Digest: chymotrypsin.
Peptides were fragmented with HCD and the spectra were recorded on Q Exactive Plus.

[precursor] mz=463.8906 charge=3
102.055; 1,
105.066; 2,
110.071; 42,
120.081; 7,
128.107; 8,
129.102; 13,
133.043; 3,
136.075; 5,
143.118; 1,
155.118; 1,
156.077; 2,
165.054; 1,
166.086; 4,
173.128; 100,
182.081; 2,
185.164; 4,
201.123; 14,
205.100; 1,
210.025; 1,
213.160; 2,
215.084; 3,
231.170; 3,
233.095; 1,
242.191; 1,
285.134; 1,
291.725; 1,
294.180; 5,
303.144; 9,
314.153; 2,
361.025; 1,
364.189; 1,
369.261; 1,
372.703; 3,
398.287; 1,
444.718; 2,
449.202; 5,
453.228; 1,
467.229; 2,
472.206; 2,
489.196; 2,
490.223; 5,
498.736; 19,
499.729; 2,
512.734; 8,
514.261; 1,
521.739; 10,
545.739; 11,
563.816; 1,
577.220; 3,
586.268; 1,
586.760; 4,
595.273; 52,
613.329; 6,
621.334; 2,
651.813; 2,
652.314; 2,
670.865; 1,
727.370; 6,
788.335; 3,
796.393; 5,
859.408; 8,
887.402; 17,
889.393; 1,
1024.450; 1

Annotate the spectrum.
166.086 y1
303.144 y2
577.220 y4
489.196 y7^2+
545.739 y8^2+
595.273 y9^2+
651.813 y10^2+
201.123 b2
285.134 y2-H2O
586.268 y9-H2O^2+
586.760 y9-NH3^2+
173.128 a2
185.164 IV-CO internal
213.160 IV internal
369.261 VLR internal
514.261 LRED internal
102.055 immonium E
110.071 immonium H
120.081 immonium F
133.043 immonium C(cam)
652.314 y10^2+ M+1

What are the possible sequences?
SIVLREDNC[Carbamidomethyl]HF 0.99

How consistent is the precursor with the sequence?
m/z (calc) = 463.8908; error = -0.5 ppm.

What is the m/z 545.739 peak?
It is y8^2+ at m/z 545.739: the last 8 residues (LREDNCHF), charge 2+.

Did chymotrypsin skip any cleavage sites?
No cut occurred after L4, so the count is 1.